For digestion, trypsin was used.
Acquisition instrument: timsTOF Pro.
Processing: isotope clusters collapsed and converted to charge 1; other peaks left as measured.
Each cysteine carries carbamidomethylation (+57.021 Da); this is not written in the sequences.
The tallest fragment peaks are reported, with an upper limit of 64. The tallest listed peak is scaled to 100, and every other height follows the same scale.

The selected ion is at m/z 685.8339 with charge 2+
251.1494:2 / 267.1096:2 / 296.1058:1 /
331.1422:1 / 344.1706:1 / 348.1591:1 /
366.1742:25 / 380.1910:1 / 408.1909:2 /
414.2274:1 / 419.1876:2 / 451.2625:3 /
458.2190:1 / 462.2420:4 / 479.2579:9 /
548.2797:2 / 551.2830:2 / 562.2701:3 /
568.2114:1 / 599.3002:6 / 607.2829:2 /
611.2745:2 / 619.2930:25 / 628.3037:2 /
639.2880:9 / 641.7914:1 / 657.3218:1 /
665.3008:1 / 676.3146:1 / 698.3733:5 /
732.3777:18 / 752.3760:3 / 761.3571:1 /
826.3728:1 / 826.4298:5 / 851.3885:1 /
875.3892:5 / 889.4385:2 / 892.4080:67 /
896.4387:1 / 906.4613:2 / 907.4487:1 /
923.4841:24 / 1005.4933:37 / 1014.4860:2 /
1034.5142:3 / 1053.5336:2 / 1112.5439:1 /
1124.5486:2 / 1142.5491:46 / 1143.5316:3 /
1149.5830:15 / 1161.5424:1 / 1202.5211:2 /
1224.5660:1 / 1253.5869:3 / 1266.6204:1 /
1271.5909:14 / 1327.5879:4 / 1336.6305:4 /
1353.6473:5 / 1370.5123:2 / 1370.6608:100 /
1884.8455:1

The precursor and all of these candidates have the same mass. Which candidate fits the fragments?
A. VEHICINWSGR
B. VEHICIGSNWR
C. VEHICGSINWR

Which one? B, VEHICIGSNWR. Matched b and y ions by option: 10 for A, 12 for B and 9 for C.

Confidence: 99%
Peak labels: 251.1494 int HI, 267.1096 int EH, 331.1422 int CIG, 344.1706 y2-NH3, 366.1742 b3, 380.1910 int EHI, 451.2625 a4, 458.2190 y3-NH3, 479.2579 b4, 562.2701 y4, 619.2930 y5, 639.2880 b5, 732.3777 y6, 752.3760 b6, 875.3892 y7-NH3, 892.4080 y7, 896.4387 b8, 1005.4933 y8, 1124.5486 y9-H2O, 1142.5491 y9, 1253.5869 y10-H2O, 1271.5909 y10, 1370.6608 parent